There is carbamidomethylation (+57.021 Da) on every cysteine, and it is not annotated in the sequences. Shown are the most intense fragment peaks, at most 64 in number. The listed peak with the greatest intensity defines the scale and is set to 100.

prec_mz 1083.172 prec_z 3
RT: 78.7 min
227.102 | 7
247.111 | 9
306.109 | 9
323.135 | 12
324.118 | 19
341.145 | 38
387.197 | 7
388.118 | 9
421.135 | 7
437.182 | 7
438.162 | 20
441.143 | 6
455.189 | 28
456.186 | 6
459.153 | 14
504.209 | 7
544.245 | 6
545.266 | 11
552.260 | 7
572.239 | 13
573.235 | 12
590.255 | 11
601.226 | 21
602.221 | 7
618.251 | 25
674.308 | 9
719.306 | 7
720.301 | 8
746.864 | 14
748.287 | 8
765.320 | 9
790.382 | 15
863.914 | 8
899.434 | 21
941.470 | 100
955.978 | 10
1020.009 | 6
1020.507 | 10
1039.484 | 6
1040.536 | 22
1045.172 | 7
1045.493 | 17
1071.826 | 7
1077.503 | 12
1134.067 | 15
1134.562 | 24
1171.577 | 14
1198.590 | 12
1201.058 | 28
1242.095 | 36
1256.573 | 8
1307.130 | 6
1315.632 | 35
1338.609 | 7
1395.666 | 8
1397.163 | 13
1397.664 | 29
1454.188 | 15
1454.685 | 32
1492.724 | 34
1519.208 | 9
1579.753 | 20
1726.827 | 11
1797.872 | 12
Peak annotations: 227.102: int. PE, 323.135: b3-H2O, 324.118: b3-NH3, 341.145: b3, 387.197: y3, 437.182: b4-H2O, 438.162: b4-NH3, 455.189: b4, 504.209: int. PENY, 545.266: y5, 552.260: int. PSHMV, 590.255: a5, 601.226: b5-NH3, 618.251: b5, 674.308: y6, 746.864: y14^2, 748.287: b6-NH3, 765.320: b6, 790.382: y15^2, 863.914: y16^2, 899.434: y17^2, 941.470: y9, 955.978: y18^2, 1020.009: y19^2, 1020.507: y19^2 13C, 1040.536: y10, 1077.503: precursor-NH3^3, 1134.067: y21^2, 1134.562: y21^2 13C, 1171.577: y11, 1198.590: y22^2, 1242.095: y23^2, 1307.130: y24-NH3^2, 1315.632: y24^2, 1395.666: y13, 1397.163: y25^2, 1397.664: y25^2 13C, 1454.188: y26^2, 1454.685: y26^2 13C, 1492.724: y14, 1579.753: y15, 1726.827: y16, 1797.872: y17
Peptide matches:
#1 NPENYFSEVEQIAFSPSHMVPGIEASPDR - confident
Formula: C143H211N37O48S
Explained intensity: 79%
Species: Psylliodes chrysocephalus
Order not fixed by the main ion series: N1-E3, V9-E10, S17-H18, P21-I23, A25-S26, P27-R29

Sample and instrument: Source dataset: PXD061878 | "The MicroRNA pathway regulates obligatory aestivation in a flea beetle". Sample from Psylliodes chrysocephalus. Sample conditions: material: whole body, adult females (pool of 4). The digest was prepared with trypsin. MS2 spectra: HCD, acquired on Q Exactive.